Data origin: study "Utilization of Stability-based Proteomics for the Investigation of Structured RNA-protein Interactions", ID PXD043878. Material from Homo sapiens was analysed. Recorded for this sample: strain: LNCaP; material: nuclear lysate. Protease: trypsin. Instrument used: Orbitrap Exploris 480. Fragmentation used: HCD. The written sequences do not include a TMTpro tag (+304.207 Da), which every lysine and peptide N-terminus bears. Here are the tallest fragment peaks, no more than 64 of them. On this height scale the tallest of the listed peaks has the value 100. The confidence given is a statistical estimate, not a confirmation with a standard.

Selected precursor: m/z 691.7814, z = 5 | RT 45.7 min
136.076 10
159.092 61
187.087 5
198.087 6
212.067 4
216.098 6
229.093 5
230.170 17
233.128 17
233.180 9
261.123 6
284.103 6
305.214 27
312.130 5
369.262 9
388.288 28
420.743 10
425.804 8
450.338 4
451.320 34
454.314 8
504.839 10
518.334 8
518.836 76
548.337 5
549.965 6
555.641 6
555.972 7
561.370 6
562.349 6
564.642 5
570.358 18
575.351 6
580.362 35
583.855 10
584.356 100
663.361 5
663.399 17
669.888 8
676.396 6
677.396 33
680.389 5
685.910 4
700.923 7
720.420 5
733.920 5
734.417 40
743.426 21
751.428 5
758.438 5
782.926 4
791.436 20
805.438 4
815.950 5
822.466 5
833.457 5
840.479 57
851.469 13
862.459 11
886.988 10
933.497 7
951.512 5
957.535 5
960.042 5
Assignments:
136.076	imm. Y
159.092	imm. W
198.087	NT-H2O internal
216.098	NT internal
229.093	NN internal
233.128	PY-CO internal
261.123	PY internal
305.214	intact tag
369.262	b_1^2+
420.743	y_4^2+
425.804	b_2^2+
451.320	y_1
454.314	b_3^2+
518.836	b_4^2+
548.337	DK internal
561.370	KQ internal
562.349	y_2-H2O
575.351	b_5-H2O^2+
580.362	y_2
584.356	b_5^2+
663.361	y_12^3+
676.396	DKQ internal
677.396	b_6^2+
700.923	y_6^2+
734.417	b_7^2+
743.426	y_3
758.438	y_7^2+
782.926	b_8-NH3^2+
791.436	b_8^2+
815.950	y_8^2+
822.466	y_4-H2O
833.457	b_9-NH3^2+
840.479	y_4
851.469	y_9^2+
886.988	y_10^2+
951.512	y_5-NH3
Call: KLGEMWNNTAADDKQPYEK (0.99)
Mods: only the fixed ones
Theoretical neutral mass: 3453.8709 Da
Mass error: -0.1 ppm
Bond coverage: 17 of 18
Organism: Homo sapiens